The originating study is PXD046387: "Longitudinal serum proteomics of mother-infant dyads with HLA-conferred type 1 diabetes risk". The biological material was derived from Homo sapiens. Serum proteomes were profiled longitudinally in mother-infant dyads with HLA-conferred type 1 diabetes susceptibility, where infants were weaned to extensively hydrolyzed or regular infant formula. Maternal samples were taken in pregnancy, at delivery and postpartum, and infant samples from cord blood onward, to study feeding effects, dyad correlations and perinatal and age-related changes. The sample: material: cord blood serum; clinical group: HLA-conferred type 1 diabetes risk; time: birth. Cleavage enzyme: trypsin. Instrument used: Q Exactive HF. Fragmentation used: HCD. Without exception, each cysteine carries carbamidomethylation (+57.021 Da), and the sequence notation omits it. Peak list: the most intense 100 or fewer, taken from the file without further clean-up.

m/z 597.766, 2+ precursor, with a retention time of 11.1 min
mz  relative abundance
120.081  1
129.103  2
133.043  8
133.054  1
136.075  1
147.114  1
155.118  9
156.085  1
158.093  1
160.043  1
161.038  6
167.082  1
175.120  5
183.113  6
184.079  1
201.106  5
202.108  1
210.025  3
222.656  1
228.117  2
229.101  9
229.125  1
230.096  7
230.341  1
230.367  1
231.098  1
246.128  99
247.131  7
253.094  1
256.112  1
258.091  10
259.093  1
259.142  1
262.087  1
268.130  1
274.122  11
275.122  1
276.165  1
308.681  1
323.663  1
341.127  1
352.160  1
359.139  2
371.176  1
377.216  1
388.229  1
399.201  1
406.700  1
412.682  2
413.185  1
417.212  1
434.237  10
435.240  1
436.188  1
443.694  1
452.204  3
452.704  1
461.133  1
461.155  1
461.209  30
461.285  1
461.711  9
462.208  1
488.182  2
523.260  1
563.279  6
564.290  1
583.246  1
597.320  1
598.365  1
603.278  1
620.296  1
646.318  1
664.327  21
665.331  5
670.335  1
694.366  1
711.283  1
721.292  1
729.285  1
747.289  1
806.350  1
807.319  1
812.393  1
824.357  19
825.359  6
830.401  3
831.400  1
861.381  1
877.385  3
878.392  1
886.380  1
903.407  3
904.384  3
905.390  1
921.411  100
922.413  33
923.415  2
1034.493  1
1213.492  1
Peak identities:
ion	m/z
y1 +R	175.120
y2 +T	276.165
y3 +T	377.216
y4 +G	434.237
y5 +E	563.279
y6 +T	664.327
y7 +C	824.357
y7^2	412.682
y8 +P	921.411
y8^2	461.209
y9 +L	1034.493
b2 +CL	274.122
b3 +P	371.176
y1-17	158.093
y2-17	259.142
y4-17	417.212
y6-18	646.318
y6-18^2	323.663
y7-18	806.350
y8-18	903.407
y8-17	904.384
y8-18^2	452.204
b2-18	256.112
a1	133.043
a2	246.128
int(PC-28)	230.096
int(TE)	231.098
int(PC)	258.091
int(CT)	262.087
int(PCT-18)	341.127
int(PCT)	359.139
int(PCTE)	488.182
a2 M+1	247.131
int(PC) M+1	259.093
y7^2 M+1	413.185
y4 M+1	435.240
y8-18^2 M+1	452.704
y8^2 M+1	461.711
y8^2 M+2	462.208
y6 M+1	665.331
y7 M+1	825.359
y8-17 M+1	905.390
y8 M+1	922.413
y8 M+2	923.415
Interpretation: CLPCTEGTTR [99%]
Mods: only the fixed ones
Monoisotopic mass: 1193.5169 Da
Organism: Homo sapiens
Neutral mass: 1193.517 Da
Termini: one end was not made by the enzyme
Stretches of unproven order: none